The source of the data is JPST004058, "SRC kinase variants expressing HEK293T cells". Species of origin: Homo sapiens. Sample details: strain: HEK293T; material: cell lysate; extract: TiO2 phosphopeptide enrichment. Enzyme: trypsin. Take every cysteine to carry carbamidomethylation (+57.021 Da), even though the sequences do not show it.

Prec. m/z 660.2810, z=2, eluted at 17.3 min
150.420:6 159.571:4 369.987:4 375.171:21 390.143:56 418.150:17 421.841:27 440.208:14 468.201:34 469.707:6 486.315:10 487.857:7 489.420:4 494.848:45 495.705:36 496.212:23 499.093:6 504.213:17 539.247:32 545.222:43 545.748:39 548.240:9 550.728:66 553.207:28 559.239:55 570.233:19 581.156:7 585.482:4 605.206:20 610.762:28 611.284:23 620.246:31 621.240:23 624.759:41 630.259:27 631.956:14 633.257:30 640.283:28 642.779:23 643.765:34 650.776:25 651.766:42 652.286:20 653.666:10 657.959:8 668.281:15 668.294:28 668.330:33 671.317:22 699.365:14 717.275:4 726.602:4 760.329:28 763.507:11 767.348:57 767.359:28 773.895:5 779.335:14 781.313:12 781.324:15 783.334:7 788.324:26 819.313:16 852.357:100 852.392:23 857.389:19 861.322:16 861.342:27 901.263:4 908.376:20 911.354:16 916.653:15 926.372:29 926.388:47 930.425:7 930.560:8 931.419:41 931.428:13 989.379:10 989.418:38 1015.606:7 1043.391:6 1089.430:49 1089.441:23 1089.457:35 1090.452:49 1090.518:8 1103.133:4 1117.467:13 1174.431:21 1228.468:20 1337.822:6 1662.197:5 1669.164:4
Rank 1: AMQHAEVYY(ph)K
ID confidence: secure, 99%
Monoisotopic mass: 1318.5417 Da
Precursor mass error: +4.3 ppm
Share of listed intensity explained: 34%
Bonds covered: 8 of 9
Protein: Protein PBDC1 (PBDC1, Q9BVG4)
Protein positions: 43-52
Protein's organism: Homo sapiens
Precursor neutral mass: 1318.547 Da
Ions assigned: [(852.357, "y6"), (550.728, "y8-NH3 2+"), (767.348, "b7"), (390.143, "y2"), (559.239, "y8 2+"), (651.766, "p-NH3 2+"), (624.759, "y9 2+"), (989.418, "y7"), (468.201, "b4"), (539.247, "b5"), (553.207, "y3"), (640.283, "a6"), (611.284, "p-H3PO4 2+"), (375.171, "b7-H2O 2+"), (652.286, "y4"), (668.281, "b6"), (440.208, "a4"), (1117.467, "y8"), (781.313, "y5"), (930.425, "b8")]